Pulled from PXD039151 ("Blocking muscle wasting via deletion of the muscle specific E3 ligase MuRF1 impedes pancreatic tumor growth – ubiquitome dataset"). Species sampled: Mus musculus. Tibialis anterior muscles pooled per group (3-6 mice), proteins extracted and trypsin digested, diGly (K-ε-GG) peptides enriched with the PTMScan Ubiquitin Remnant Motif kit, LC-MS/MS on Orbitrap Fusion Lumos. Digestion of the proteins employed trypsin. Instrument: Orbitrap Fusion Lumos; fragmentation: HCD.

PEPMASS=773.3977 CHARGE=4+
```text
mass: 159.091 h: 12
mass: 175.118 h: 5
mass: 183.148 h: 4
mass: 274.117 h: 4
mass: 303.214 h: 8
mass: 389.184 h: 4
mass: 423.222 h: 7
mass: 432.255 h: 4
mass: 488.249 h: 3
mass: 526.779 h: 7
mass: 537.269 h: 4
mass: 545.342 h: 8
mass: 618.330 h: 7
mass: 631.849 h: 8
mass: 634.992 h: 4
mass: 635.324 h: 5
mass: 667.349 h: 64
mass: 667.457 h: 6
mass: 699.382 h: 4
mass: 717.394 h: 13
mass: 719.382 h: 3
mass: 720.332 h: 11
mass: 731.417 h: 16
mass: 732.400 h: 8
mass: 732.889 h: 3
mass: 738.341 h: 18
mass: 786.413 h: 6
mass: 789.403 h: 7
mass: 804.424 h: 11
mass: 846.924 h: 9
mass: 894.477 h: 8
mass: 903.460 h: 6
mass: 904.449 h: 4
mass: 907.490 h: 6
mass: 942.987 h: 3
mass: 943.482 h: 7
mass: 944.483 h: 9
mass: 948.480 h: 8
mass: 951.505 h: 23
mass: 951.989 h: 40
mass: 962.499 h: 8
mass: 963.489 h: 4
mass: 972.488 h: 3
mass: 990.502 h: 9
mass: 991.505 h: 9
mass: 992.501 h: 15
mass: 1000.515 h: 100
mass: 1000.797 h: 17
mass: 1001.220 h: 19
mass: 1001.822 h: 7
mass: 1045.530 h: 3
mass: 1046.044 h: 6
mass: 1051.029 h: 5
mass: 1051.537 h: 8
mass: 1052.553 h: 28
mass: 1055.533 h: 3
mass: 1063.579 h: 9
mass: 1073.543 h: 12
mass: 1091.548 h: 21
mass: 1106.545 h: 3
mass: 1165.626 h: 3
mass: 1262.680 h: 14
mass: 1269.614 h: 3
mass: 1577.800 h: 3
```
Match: TKGSMLVSWTPPLDNGGSPITGYWLEKR
Conf.: confident
Other possibilities: none
Molecular formula: C140H216N36O41S; Precursor mass error: -0.9 ppm; Intensity explained: 75%; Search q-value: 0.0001; Organism: Mus musculus
Labelled peaks: imm W = 159.09, y1 = 175.12, SW internal = 274.12, y2 = 303.21, GSML internal = 389.18, PPLD internal = 423.22, y3 = 432.26, y8^2 = 526.78, b10-18^2 = 537.27, y4 = 545.34, b6 = 618.33, y10^2 = 631.85, y17^3 = 634.99, y17^3+i = 635.32, y18^3 = 667.35, b7-18 = 699.38, b7 = 717.39, y5 = 731.42, b8-18 = 786.41, y14^2 = 789.40, b8 = 804.42, y15^2 = 846.92, y6 = 894.48, y16^2 = 903.46, y17-18^2 = 942.99, y17-17^2 = 943.48, y7 = 951.51, y17^2 = 951.99, b19^2 = 963.49, b9-18 = 972.49, b9 = 990.50, y18-18^2 = 991.51, y18^2 = 1000.52, y19^2 = 1051.03, y19^2+i = 1051.54, y8 = 1052.55, b10-18 = 1073.54, b10 = 1091.55, y9 = 1165.63, y10 = 1262.68, y14 = 1577.80